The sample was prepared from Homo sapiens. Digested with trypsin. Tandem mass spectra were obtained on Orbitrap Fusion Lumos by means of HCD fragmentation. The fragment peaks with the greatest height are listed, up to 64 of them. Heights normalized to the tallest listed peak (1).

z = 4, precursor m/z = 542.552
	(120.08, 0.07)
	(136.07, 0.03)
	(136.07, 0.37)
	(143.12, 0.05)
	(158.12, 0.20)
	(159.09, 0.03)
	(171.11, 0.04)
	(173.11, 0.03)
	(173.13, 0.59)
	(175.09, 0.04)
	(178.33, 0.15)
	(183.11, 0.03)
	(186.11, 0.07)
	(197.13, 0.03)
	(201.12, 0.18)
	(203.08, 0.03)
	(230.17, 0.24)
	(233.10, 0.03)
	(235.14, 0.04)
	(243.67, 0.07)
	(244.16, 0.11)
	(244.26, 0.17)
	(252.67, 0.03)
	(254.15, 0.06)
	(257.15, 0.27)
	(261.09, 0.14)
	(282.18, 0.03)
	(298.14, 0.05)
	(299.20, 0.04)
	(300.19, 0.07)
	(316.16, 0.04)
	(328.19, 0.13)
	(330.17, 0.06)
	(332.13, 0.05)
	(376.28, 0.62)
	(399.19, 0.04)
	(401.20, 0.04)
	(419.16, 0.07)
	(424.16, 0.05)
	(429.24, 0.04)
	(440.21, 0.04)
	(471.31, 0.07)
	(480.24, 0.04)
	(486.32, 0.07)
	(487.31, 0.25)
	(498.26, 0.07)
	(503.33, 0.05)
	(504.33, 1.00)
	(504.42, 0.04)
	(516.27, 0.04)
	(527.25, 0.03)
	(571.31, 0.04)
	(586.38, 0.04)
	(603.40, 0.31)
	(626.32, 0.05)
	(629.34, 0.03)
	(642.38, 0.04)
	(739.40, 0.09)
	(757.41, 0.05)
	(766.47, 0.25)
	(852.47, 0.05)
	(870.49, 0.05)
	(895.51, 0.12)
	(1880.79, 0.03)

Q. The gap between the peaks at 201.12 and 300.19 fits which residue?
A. Observed 99.07, residue mass 99.07, matched to valine (V).

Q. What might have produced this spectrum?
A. SIVSELAGLLSAMEYVQK(tmt)
Confidence: 99%

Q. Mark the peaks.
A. 136.07 (imm(Y)) | 143.12 (internal GL-CO) | 171.11 (internal GL) | 173.13 (a2) | 175.09 (internal AM-CO) | 183.11 (b2-H2O) | 201.12 (b2) | 203.08 (internal AM) | 230.17 (cleaved tag) | 233.10 (internal ME-CO) | 244.16 (y2-NH3++) | 252.67 (y2++) | 261.09 (internal ME) | 282.18 (b3-H2O) | 300.19 (b3) | 330.17 (internal SEL) | 332.13 (internal AME) | 376.28 (y1) | 401.20 (internal SELA) | 419.16 (internal SAME) | 424.16 (internal MEY) | 487.31 (y2-NH3) | 498.26 (b5-H2O) | 504.33 (y2) | 516.27 (b5) | 586.38 (y3-NH3) | 603.40 (y3) | 739.40 (b8-H2O) | 757.41 (b8) | 766.47 (y4) | 870.49 (b9) | 895.51 (y5)